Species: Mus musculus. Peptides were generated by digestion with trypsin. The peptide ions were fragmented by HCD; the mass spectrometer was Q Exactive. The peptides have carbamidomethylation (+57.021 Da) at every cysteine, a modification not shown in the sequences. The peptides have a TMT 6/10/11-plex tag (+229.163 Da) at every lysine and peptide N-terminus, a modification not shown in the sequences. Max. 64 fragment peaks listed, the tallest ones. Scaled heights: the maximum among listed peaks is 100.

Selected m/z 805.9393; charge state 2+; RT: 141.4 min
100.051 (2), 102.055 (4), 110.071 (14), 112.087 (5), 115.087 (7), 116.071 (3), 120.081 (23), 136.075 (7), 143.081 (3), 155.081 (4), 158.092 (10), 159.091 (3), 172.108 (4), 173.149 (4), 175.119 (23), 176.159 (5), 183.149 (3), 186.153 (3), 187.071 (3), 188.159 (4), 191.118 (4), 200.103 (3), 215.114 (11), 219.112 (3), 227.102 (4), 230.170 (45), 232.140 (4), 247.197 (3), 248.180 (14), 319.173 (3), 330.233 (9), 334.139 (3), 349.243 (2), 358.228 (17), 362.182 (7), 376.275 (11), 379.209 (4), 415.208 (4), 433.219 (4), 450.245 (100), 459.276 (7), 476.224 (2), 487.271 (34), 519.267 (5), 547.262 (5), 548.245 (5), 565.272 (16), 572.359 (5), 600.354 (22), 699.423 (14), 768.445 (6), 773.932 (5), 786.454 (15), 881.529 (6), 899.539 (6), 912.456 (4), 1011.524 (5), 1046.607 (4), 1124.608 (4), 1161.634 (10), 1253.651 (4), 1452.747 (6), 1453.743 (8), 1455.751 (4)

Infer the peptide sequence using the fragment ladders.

Precursor at m/z 805.9393 and 2+, hence neutral mass 1609.864 Da.

Beginning at water plus a proton (19.018), read the y ions from the C-terminus:
y1 175.119: +156.101 = R
y2 232.140: +57.021 = G
y3 379.209: +147.069 = F
y4 450.245: +71.036 = A
y5 565.272: +115.027 = a mass that would fit D
y ion 912.456: +347.184 = a gap of unknown composition
y ion 1011.524: +99.068 = V
y ion 1124.608: +113.084 = L/I
y ion 1253.651: +129.043 = E
MH+ exceeds the last y ion by 357.22, corresponding to Q with the terminal +229.16

b ions in order from the N-terminus, measured from a proton (1.007):
b1 358.228: +357.221 = Q with the terminal +229.16
b2 487.271: +129.043 = E
b3 600.354: +113.083 = L/I
b4 699.423: +99.069 = V
b5 786.454: +87.031 = S
b6 899.539: +113.085 = L/I
b7 1046.607: +147.068 = F
b8 1161.634: +115.027 = a mass that would fit D

Combined: QELVSLF[gap 115.027]AFGR. These steps give only the mass of each gap. Mass does not tell L from I, so L stands for either.

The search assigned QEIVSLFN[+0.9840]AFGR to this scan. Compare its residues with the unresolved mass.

The gap of 115.027 is N[+0.9840], calculated 115.027.
Whole peptide: calculated 1609.867 Da, measured 1609.864.

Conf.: 99%
Ions assigned:
102.06 → imm(E)
112.09 → imm(R-NH3)
120.08 → imm(F)
158.09 → y1-NH3
175.12 → y1
187.07 → N[+0.9840]A internal
191.12 → AF-CO internal
215.11 → y2-NH3
219.11 → AF internal
230.17 → intact tag
232.14 → y2
330.23 → a1
334.14 → FN[+0.9840]A internal
358.23 → b1
362.18 → y3-NH3
379.21 → y3
433.22 → y4-NH3
450.25 → y4
459.28 → a2
487.27 → b2
548.25 → y5-NH3
565.27 → y5
572.36 → a3
600.35 → b3
699.42 → b4
768.45 → b5-H2O
786.45 → b5
881.53 → b6-H2O
899.54 → b6
912.46 → y8
1011.52 → y9
1046.61 → b7
1124.61 → y10
1161.63 → b8
1253.65 → y11